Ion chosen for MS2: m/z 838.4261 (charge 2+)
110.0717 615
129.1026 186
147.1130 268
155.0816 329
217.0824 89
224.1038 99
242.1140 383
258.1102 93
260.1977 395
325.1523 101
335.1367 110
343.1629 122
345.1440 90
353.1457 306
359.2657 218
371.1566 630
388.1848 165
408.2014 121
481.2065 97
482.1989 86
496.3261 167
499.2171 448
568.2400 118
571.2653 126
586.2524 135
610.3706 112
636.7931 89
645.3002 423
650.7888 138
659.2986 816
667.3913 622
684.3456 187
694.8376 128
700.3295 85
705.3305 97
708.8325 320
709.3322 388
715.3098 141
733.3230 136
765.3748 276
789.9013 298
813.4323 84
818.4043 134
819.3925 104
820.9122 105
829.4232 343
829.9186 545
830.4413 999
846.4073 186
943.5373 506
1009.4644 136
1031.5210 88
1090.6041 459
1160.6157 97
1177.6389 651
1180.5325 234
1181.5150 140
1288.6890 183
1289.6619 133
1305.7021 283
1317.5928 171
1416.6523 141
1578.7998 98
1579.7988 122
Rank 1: PGSEQSFLYGNHVLK, probability 0.99
Modifications: none | Molecular formula: C76H114N20O23 | Share of listed intensity explained: 79% | Backbone bonds with an ion: 14 of 14 | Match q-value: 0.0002 | Protein's organism: Gallus gallus
Annotated peaks:
imm H: 110.07
y1-18: 129.10
y1: 147.11
b2: 155.08
int(SE): 217.08
b3-18: 224.10
b3: 242.11
int(EQ): 258.11
y2: 260.20
int(YGN): 335.14
a4: 343.16
int(SEQ): 345.14
b4-18: 353.15
y3: 359.27
b4: 371.16
int(GNHV): 408.20
b5-18: 481.21
y4: 496.33
b5: 499.22
b6-18: 568.24
b6: 586.25
y5: 610.37
b12-17^2: 650.79
b12^2: 659.30
y6: 667.39
b13^2: 708.83
b13^2 13C: 709.33
b7-18: 715.31
b7: 733.32
b14^2: 765.37
y14^2: 789.90
y7-17: 813.43
a8: 818.40
p-18^2: 829.42
p-17^2: 829.92
b8: 846.41
y8: 943.54
b9: 1009.46
y9: 1090.60
y10-17: 1160.62
y10: 1177.64
b11: 1180.53
y11: 1305.70
b12: 1317.59
b13: 1416.65
y14: 1578.80
y14 13C: 1579.80

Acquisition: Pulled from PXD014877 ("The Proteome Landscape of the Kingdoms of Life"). Sample conditions: organism: Gallus gallus; fraction: high-pH fraction 7. The sample was digested using trypsin. Mass spectrometer: Q Exactive. Fragmentation method: HCD.